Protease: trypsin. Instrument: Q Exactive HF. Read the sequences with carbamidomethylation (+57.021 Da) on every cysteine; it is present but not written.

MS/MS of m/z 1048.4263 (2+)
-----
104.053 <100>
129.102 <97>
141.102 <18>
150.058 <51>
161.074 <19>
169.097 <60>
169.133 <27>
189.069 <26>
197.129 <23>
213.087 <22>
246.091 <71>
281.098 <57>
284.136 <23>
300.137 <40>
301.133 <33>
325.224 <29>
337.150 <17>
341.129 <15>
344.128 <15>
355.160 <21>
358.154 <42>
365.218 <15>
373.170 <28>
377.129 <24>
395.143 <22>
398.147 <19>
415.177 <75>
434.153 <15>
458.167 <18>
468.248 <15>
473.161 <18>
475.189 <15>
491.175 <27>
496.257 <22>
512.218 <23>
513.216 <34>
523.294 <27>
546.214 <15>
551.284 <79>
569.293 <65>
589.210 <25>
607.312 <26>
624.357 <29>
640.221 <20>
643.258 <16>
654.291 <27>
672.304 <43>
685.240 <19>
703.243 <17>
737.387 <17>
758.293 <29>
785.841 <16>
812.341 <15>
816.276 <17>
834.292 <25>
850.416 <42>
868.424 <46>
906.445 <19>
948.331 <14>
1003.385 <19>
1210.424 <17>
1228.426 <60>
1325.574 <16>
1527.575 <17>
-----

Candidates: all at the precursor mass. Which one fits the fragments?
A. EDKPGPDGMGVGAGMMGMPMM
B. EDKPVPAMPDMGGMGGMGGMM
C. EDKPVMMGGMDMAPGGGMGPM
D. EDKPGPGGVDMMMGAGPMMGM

It is B, EDKPVPAMPDMGGMGGMGGMM. The matched b and y ions number 3 for A, 12 for B, 4 for C and 2 for D.

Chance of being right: 0.99
Ion assignments:
mz,ion
104.053,imm(M)
150.058,y1+
246.091,internal MGG
281.098,y2+
300.137,internal PAM
325.224,internal KPV
344.128,internal MPD
355.160,b3-H2O+
365.218,internal PVPA
373.170,b3+
377.129,y4-H2O+
395.143,y4+
458.167,internal PDMGG
496.257,internal PVPAM
512.218,internal PAMPD
551.284,b5-H2O+
569.293,b5+
589.210,internal PDMGGM
640.221,y7+
643.258,internal PAMPDM
654.291,b13-H2O++
737.387,b7+
785.841,b16++
850.416,b8-H2O+
868.424,b8+
1210.424,y13-H2O+
1228.426,y13+
1325.574,b13+
1527.575,y16+